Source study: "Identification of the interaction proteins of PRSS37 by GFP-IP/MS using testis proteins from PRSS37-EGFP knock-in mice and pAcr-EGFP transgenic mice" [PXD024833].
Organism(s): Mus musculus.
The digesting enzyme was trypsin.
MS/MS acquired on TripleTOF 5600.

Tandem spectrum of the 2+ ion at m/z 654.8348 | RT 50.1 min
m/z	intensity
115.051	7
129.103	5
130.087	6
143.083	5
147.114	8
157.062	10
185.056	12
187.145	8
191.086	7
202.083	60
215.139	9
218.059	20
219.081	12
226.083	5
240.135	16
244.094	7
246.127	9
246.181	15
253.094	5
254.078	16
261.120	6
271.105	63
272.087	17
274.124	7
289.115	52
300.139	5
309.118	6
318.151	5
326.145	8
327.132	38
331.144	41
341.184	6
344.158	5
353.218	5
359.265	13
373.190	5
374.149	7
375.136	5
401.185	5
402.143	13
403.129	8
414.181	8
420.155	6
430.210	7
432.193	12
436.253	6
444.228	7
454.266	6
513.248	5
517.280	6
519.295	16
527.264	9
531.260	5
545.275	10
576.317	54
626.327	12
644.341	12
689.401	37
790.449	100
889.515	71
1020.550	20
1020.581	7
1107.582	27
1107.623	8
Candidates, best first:
* SNSMVTLGC(+57.02)LVK	high
PTMs: carbamidomethylation on C9 | Theoretical neutral mass: 1307.6577 Da
What each peak is:
m/z 129.103: y1-H2O
m/z 130.087: y1-NH3
m/z 147.114: y1
m/z 185.056: b2-NH3
m/z 187.145: int. TL-CO
m/z 191.086: int. SM-CO
m/z 202.083: b2
m/z 215.139: int. TL
m/z 218.059: int. GC(+57.02)
m/z 219.081: int. SM
m/z 246.127: int. C(+57.02)L-CO
m/z 246.181: y2
m/z 261.120: a3
m/z 271.105: b3-H2O
m/z 272.087: b3-NH3
m/z 274.124: int. C(+57.02)L
m/z 289.115: b3
m/z 300.139: int. SMV-H2O
m/z 318.151: int. SMV
m/z 331.144: int. LGC(+57.02)
m/z 359.265: y3
m/z 373.190: int. C(+57.02)LV
m/z 402.143: b4-H2O
m/z 403.129: b4-NH3
m/z 420.155: b4
m/z 430.210: int. GC(+57.02)LV
m/z 432.193: int. NSMV
m/z 436.253: y8-H2O++
m/z 444.228: int. LGC(+57.02)L
m/z 519.295: y4
m/z 576.317: y5
m/z 689.401: y6
m/z 790.449: y7
m/z 889.515: y8
m/z 1020.550: y9
m/z 1107.582: y10